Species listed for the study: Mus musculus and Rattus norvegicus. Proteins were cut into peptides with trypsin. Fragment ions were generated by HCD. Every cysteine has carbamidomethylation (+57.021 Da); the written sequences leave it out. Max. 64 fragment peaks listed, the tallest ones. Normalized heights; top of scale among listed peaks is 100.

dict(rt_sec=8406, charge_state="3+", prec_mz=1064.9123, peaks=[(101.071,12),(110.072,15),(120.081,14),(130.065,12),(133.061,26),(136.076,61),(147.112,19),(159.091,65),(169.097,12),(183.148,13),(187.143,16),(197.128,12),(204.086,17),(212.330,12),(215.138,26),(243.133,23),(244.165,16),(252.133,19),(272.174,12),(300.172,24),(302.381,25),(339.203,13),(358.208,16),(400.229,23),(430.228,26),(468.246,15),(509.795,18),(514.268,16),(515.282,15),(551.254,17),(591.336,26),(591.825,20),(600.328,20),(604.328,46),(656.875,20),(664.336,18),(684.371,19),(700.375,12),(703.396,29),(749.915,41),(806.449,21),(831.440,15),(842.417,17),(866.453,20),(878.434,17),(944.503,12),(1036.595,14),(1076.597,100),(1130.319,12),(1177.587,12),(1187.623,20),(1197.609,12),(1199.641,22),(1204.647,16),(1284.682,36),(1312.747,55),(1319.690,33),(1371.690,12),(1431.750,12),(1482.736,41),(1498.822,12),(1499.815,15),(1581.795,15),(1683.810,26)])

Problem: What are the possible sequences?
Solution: VLRPMPLQTYIWLVYDQPLYVGSAELK (confidence 0.99)

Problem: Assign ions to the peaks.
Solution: 101.071 [Q immonium] | 136.076 [Y immonium] | 147.112 [y1+] | 159.091 [W immonium] | 215.138 [int EL-CO] | 243.133 [int EL] | 272.174 [int IW-CO] | 300.172 [int IW] | 339.203 [b6-NH3++] | 509.795 [b9-H2O++] | 591.336 [b10-H2O++] | 591.825 [b10-NH3++] | 600.328 [b10++] | 604.328 [y6+] | 656.875 [b11++] | 703.396 [y7+] | 749.915 [b12++] | 806.449 [b13++] | 866.453 [y8+] | 1036.595 [b9+] | 1076.597 [y10+] | 1187.623 [y11-NH3+] | 1199.641 [b10+] | 1204.647 [y11+] | 1312.747 [b11+] | 1319.690 [y12+] | 1482.736 [y13+] | 1498.822 [b12+] | 1499.815 [b12+ M+1] | 1581.795 [y14+]

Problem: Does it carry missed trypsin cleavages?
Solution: No, none.

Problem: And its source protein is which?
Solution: Contactin-associated protein 1 (Cntnap1, O54991, Mus musculus), residues 898 to 924.

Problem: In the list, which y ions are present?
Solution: y1, y6, y7, y8, y10, y11, y12, y13 and y14.